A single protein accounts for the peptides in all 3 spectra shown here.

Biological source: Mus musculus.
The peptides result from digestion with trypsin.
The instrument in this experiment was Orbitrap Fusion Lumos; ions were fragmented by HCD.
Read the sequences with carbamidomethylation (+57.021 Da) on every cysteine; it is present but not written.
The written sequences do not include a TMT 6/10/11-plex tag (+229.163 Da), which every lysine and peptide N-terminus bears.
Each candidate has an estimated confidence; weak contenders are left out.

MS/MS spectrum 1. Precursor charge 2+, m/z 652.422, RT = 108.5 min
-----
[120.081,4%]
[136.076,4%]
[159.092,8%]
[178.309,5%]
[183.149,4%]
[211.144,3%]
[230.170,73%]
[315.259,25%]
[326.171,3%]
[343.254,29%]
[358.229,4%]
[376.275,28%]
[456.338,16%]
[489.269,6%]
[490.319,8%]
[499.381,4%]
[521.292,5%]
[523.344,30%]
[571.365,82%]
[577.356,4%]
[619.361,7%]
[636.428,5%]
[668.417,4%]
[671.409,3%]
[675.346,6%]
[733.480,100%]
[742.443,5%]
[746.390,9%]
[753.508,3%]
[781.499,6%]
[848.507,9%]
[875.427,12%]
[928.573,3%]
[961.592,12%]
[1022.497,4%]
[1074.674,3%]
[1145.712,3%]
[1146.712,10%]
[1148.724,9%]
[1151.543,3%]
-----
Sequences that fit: {"ILDPIFK": "99%"}
Marked peaks: imm(F) at 120.081; internal PI-CO at 183.149; internal PI at 211.144; tag ion at 230.170; a1 at 315.259; internal LDP at 326.171; b1 at 343.254; y1 at 376.275; b2 at 456.338; y2 at 523.344; b3 at 571.365; y3 at 636.428; b4 at 668.417; y4 at 733.480; a5 at 753.508; b5 at 781.499; y5 at 848.507; b6 at 928.573; y6 at 961.592

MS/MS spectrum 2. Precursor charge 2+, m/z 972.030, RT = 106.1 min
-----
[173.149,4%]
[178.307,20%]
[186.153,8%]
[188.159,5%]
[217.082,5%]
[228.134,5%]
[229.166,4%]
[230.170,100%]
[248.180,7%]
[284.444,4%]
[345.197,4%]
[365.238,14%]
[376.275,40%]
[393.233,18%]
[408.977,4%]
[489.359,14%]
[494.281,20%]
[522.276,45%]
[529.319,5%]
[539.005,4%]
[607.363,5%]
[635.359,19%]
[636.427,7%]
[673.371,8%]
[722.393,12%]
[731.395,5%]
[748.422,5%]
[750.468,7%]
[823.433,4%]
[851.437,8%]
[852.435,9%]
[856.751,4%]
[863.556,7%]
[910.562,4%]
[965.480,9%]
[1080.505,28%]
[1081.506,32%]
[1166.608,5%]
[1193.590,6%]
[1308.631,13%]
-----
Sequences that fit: {"YELSENDLNFIK": "99%"}
Marked peaks: internal SE at 217.082; internal LN at 228.134; tag ion at 230.170; a1 at 365.238; y1 at 376.275; b1 at 393.233; y2 at 489.359; a2 at 494.281; b2 at 522.276; a3 at 607.363; b3 at 635.359; y3 at 636.427; b4 at 722.393; y4 at 750.468; b5 at 851.437; y5 at 863.556; b6 at 965.480; b7 at 1080.505; b7 M+1 at 1081.506; b8 at 1193.590

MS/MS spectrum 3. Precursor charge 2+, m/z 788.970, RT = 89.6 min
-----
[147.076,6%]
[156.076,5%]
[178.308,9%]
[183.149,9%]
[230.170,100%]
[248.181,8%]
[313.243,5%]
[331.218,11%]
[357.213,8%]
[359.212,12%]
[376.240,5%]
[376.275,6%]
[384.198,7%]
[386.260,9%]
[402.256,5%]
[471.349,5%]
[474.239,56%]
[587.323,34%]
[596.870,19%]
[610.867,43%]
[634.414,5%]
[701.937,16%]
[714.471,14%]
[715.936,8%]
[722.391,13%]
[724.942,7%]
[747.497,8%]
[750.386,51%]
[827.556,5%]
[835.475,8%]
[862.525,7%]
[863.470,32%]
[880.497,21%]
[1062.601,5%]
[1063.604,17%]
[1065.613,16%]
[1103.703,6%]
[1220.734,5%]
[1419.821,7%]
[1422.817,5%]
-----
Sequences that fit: {"EDLYLKPIQ": "99%"}
Marked peaks: y1 at 147.076; tag ion at 230.170; a1 at 331.218; y3 at 357.213; b1 at 359.212; internal LK at 471.349; b2 at 474.239; b3 at 587.323; b6++ at 610.867; internal YLK at 634.414; y4 at 714.471; b8++ at 715.936; a4 at 722.391; internal LYLK at 747.497; b4 at 750.386; y5 at 827.556; a5 at 835.475; b5 at 863.470; y7 at 1103.703; b6 at 1220.734

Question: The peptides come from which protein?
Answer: Elongation factor 2 (Eef2, P58252).

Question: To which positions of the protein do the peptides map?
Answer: YELSENDLNFIK (79-90), ILDPIFK (293-299), EDLYLKPIQ (440-448).

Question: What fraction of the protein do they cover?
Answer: 28 of 858 residues; coverage 3%.